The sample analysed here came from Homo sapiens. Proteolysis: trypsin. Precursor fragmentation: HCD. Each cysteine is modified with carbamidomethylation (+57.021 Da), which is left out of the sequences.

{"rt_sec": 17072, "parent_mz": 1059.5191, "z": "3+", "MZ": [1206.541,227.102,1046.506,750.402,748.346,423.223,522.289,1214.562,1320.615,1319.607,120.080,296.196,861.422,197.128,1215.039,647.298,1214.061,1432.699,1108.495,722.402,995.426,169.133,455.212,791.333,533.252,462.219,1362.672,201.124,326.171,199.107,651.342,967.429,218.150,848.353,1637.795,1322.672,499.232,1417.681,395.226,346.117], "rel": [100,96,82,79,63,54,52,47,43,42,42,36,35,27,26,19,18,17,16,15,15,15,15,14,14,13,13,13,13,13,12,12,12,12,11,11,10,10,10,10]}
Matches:
1. DLPEPVVPWSQYEGFLLCGQLTNADEAK, probability 0.99
Precursor error: +5.7 ppm | Cleavages seen: 14 of 27 | Organism: Homo sapiens | Precursor neutral mass: 3175.535 Da | Order taken from the database: D1-P3, P5-V6, P8-F15, G19-Q20, D25-E26, A27-K28
Fragment assignments: immonium F at 120.080 | int PV-CO at 169.133 | int PV at 197.128 | int PE-CO at 199.107 | a2 at 201.124 | y2 at 218.150 | int PE at 227.102 | int PVV at 296.196 | b3 at 326.171 | int CGQ at 346.117 | int PEPV at 423.223 | b4 at 455.212 | y4 at 462.219 | int PWSQ at 499.232 | int PEPVV at 522.289 | y5 at 533.252 | y6 at 647.298 | b6 at 651.342 | a7 at 722.402 | y7 at 748.346 | b7 at 750.402 | int PWSQYE at 791.333 | y8 at 861.422 | y10 at 1046.506 | y11 at 1206.541 | y21^2 at 1214.061 | y21^2 isotope at 1214.562 | y12 at 1319.607 | y12 isotope at 1320.615 | y25-NH3^2 at 1417.681 | y13 at 1432.699